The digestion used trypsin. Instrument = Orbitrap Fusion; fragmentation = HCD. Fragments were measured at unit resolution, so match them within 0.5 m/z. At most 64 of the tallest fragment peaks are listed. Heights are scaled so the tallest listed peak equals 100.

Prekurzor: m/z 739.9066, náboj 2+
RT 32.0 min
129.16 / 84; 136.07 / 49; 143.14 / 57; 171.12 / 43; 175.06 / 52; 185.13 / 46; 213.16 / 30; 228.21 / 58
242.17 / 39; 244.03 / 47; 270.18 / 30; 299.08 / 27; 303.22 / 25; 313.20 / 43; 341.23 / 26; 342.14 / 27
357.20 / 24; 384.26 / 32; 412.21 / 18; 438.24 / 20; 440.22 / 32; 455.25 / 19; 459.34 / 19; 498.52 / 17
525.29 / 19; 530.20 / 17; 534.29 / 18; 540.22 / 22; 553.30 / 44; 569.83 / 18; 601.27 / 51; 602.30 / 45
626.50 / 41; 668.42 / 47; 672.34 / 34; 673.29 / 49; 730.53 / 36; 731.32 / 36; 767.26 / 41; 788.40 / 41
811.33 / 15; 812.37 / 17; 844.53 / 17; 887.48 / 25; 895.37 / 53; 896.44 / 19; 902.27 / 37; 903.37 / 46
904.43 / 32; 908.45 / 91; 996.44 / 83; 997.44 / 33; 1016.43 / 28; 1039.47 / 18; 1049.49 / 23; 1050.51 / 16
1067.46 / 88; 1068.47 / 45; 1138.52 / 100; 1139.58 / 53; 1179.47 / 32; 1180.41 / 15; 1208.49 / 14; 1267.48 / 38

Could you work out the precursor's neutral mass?
1477.799 Da = 2 × (m/z − 1.00728).

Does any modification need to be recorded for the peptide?
No, there is none to report.

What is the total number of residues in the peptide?
A total of 14 residues.

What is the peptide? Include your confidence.
GIGLAATQVDIHQR
Confidence: firm
Alternatives: n/a

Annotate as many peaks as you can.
{"a2": 143.14, "b2": 171.12, "y1": 175.06, "b3": 228.21, "y2": 303.22, "a4": 313.20, "b4": 341.23, "b5": 412.21, "y3": 440.22, "a6": 455.25, "y9-H2O²⁺": 525.29, "y9²⁺": 534.29, "y4": 553.30, "y10²⁺": 569.83, "y11²⁺": 626.50, "y5": 668.42, "y6": 767.26, "b9": 811.33, "y7": 895.37, "y7 M+1": 896.44, "b10-H2O": 908.45, "y8": 996.44, "y8 M+1": 997.44, "b11": 1039.47, "y9-H2O": 1049.49, "y9": 1067.46, "y9 M+1": 1068.47, "y10": 1138.52, "y10 M+1": 1139.58}